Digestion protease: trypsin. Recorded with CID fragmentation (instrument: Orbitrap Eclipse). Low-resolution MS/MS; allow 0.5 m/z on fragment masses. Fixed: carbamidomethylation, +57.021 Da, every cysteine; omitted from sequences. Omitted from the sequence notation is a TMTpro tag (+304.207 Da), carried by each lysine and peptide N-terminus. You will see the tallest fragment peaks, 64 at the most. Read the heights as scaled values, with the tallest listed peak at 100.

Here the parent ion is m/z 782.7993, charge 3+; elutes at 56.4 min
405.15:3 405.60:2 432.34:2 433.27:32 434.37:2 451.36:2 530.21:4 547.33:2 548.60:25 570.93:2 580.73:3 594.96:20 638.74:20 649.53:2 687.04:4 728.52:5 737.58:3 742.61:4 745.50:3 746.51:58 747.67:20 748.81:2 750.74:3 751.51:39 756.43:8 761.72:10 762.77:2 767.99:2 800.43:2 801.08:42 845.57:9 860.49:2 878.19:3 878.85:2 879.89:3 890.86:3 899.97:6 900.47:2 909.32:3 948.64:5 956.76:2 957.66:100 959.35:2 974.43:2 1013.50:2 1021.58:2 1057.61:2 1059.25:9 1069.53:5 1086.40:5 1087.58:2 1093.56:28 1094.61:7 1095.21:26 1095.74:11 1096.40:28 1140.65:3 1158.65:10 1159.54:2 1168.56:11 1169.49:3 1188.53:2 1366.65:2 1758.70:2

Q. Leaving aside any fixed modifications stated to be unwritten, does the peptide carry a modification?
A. No modification to report.

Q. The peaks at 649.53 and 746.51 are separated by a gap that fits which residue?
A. The difference is 96.98, which corresponds to proline (P), residue mass 97.05.

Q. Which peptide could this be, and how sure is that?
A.
- QPPKEPSEVPTPK	secure, 99%

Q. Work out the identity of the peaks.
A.
957.66,y12²⁺
746.51,y4
801.08,b9²⁺
751.51,b8²⁺
433.27,b1
747.67,y4 M+1
638.74,y12³⁺
594.96,b5²⁺
1158.65,y8
845.57,y5
728.52,y4-H2O
742.61,b8-H2O²⁺
687.04,b7²⁺
909.32,y11²⁺
1140.65,y8-H2O
1159.54,y8 M+1
451.36,y1
649.53,y3

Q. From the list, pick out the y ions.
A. y1, y3, y4, y5, y8, y11 and y12.